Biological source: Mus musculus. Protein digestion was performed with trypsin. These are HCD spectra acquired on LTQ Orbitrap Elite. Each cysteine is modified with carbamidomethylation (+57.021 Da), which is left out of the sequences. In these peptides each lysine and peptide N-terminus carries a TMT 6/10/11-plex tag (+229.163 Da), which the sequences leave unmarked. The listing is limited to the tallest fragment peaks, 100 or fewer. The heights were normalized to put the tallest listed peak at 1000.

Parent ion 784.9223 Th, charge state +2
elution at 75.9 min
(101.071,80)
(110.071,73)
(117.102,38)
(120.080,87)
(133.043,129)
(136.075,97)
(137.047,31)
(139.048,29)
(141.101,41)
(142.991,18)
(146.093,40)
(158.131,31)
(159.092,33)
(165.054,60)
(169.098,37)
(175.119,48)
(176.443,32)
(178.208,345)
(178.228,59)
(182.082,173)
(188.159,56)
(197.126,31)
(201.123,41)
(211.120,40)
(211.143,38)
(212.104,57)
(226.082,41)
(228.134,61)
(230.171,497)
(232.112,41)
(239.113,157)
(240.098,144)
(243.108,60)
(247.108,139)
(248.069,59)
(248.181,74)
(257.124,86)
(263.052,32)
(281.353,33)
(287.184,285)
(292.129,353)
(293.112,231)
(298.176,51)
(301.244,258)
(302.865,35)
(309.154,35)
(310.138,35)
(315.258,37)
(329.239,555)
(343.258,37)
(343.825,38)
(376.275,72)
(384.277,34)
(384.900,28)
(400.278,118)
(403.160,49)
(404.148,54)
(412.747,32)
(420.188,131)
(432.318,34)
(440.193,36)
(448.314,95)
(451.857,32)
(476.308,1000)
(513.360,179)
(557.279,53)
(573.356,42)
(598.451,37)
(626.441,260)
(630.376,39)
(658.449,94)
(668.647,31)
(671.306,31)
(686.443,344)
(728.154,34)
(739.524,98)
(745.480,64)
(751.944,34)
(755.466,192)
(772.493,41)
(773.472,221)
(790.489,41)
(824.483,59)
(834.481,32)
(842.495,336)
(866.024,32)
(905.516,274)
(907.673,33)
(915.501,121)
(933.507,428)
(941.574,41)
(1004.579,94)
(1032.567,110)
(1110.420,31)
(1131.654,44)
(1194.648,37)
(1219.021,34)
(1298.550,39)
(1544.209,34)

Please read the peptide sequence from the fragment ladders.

Converting the precursor at m/z 784.9223 (2+) to neutral mass gives 1567.830 Da.

b series (read from the N-terminus; start 1.007, a proton):
b1 329.239: +328.232 = V with the terminal +229.16
b2 476.308: +147.069 = F
b3 573.356: +97.048 = P
b4 686.443: +113.087 = L/I
b5 773.472: +87.029 = S
b6 933.507: +160.035 = C(+57.02)
b7 1032.567: +99.060 = V
b8 1131.654: +99.087 = V
Final b -> MH+ less water: 419.17 = a gap, not read here

These singly charged ions give only part of the sequence: VFPLSCVV[gap 419.17]. Any L could be I.

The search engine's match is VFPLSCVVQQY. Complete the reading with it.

419.17: QQY, 419.180 by calculation
Its calculated mass is 1567.827 Da, and the precursor gives 1567.830.

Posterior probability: 0.99
Peak assignments:
182.082 → y1
310.138 → y2
329.239 → b1
476.308 → b2
573.356 → b3
686.443 → b4
773.472 → b5
933.507 → b6
1032.567 → b7
1131.654 → b8
292.129 → y2-H2O
293.112 → y2-NH3
420.188 → y3-H2O
755.466 → b5-H2O
915.501 → b6-H2O
301.244 → a1
448.314 → a2
658.449 → a4
745.480 → a5
905.516 → a6
1004.579 → a7
298.176 → PLS internal
557.279 → PLSCV internal
101.071 → Q immonium
120.080 → F immonium
133.043 → C(cam) immonium
136.075 → Y immonium
230.171 → tag ion